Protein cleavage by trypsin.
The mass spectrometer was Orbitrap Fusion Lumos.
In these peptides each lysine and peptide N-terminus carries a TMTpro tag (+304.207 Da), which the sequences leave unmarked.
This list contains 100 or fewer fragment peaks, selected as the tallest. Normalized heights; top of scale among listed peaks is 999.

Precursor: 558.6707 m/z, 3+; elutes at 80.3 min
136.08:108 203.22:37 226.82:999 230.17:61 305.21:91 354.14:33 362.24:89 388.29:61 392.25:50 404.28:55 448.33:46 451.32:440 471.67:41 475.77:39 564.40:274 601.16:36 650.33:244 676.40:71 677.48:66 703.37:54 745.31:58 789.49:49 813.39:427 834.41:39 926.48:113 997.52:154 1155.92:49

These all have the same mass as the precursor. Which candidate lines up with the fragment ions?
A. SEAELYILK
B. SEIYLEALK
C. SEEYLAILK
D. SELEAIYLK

SEEYLAILK, labeled C.

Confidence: 0.99
Peak annotations:
136.08: imm. Y
305.21: cleaved tag
392.25: b1
451.32: y1
564.40: y2
650.33: b3
677.48: y3
813.39: b4
926.48: b5
997.52: b6